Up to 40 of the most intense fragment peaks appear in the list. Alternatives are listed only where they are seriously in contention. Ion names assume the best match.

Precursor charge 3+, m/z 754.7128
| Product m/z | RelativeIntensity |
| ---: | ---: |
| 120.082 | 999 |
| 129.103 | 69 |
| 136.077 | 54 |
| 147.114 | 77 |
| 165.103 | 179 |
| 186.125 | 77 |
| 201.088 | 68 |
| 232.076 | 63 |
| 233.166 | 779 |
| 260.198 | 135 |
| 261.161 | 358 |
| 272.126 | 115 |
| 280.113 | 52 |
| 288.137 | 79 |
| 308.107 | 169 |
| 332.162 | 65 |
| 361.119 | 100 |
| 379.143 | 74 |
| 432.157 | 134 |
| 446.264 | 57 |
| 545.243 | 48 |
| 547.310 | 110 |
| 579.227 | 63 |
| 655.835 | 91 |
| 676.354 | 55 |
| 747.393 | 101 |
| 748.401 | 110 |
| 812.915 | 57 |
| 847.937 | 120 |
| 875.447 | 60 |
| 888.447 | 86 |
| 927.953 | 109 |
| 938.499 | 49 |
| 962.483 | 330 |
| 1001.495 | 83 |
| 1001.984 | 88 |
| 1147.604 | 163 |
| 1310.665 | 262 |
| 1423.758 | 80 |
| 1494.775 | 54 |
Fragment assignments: 147.114 y1 +K, 260.198 y2 +I, 446.264 y4 +GE, 547.310 y5 +T, 676.354 y6 +E, 747.393 y7 +A, 875.447 y8 +Q, 962.483 y9 +S, 1147.604 y10 +K[Carbamidomethyl], 1310.665 y11 +Y, 655.835 y11^2, 1423.758 y12 +I, 1494.775 y13 +A, 847.937 y15^2 +AE, 927.953 y16^2 +C[Carbamidomethyl], 1001.495 y17^2 +F, 261.161 b2 +FL, 129.103 y1-H2O, 233.166 a2, 201.088 int AE, 232.076 int C[Carbamidomethyl]A, 272.126 int AEA, 280.113 int FC[Carbamidomethyl]-CO, 308.107 int FC[Carbamidomethyl], 361.119 int C[Carbamidomethyl]AE, 379.143 int FC[Carbamidomethyl]A, 432.157 int C[Carbamidomethyl]AEA, 120.082 immonium F, 136.077 immonium Y
Peptide candidates:
  FLFC[Carbamidomethyl]AEAIYK[Carbamidomethyl]SQAETGEIK (confidence 0.90)
Mods: carbamidomethylation on C4 and carbamidomethylation on K10
Elemental formula: C102H156N24O32S
Mass error: +5.6 ppm
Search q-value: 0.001
From protein: Ribulose bisphosphate carboxylase large chain (rbcL, O03042)
Organism: Arabidopsis thaliana
Residues whose order the peaks leave open: F1-L2, A5-E6, G16-E17

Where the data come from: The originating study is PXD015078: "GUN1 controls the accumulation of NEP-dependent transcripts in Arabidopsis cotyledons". Sample origin: Arabidopsis thaliana. Recorded for this sample: strain: Col-0; genotype: wild type; material: seedlings (cotyledons); treatment: none (no lincomycin); time: 6 days after sowing; extract: soluble protein fraction. The protease used was trypsin. The spectra were recorded on Q Exactive.